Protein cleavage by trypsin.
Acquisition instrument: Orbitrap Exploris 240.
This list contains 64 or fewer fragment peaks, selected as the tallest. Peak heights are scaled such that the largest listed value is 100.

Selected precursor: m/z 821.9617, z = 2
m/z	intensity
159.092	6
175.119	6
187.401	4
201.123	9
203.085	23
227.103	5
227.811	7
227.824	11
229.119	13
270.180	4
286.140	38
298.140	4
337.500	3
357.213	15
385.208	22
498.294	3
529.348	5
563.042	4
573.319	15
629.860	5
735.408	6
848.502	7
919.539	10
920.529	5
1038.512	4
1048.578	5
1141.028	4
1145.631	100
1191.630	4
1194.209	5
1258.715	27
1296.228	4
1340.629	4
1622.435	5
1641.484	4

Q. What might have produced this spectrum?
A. DIGVLPEALLNYLGR
Confidence in the match: 99%

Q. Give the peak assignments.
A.
175.119 y1
201.123 a2
227.103 internal PE
229.119 b2
270.180 internal IGV
286.140 b3
298.140 internal PEA
357.213 a4
385.208 b4
498.294 b5
573.319 y10^2
629.860 y11^2
735.408 y6
848.502 y7
919.539 y8
1048.578 y9
1145.631 y10
1258.715 y11

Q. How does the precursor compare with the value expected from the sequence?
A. Calc. m/z 821.9618, error -0.1 ppm.

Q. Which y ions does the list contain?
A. y1, y6, y7, y8, y9, y10 and y11.

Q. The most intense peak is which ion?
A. Peak m/z 1145.631 -> y10: the last 10 residues (PEALLNYLGR), charge 1+.

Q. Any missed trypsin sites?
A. None present.